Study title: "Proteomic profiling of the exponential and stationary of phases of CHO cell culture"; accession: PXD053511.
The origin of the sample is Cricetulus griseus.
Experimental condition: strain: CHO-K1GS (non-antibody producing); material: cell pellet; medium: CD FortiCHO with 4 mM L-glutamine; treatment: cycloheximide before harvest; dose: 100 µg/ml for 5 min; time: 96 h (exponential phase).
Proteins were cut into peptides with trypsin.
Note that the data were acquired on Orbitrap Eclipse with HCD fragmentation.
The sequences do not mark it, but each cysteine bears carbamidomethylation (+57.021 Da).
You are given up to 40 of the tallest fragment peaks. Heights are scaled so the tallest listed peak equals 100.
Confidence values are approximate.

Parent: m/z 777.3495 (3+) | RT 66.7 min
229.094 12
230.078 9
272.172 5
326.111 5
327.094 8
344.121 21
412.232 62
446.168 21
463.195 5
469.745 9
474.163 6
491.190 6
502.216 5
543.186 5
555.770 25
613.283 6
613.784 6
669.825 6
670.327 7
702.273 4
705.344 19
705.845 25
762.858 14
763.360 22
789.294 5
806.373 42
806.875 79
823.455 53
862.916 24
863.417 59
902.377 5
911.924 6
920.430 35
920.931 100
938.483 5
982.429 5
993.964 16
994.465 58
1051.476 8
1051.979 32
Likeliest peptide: GGNDFDLSDALDGDDPNPSRPR (prob. 0.99)
Formula: C95H144N30O39
Calculated mass: 2329.0207 Da
Mass error: +2.6 ppm
Share of listed intensity explained: 65%
Bond coverage: 13 of 21
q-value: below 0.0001
Order not fixed by the main ion series: G1-N3, G13-D14, P16-R20, P21-R22
Assigned peaks:
mz,ion
229.094,b3
230.078,internal ND
272.172,y2
326.111,b4-18
327.094,b4-17
344.121,b4
412.232,y7^2+
463.195,a5
469.745,y8^2+
474.163,b5-17
491.190,b5
555.770,y10^2+
613.283,y11^2+
613.784,y11^2+ iso1
669.825,y12^2+
670.327,y12^2+ iso1
702.273,b7-17
705.344,y13^2+
705.845,y13^2+ iso1
762.858,y14^2+
763.360,y14^2+ iso1
806.373,y15^2+
806.875,y15^2+ iso1
823.455,y7
862.916,y16^2+
911.924,y17-17^2+
920.430,y17^2+
938.483,y8
993.964,y18^2+
1051.476,y19^2+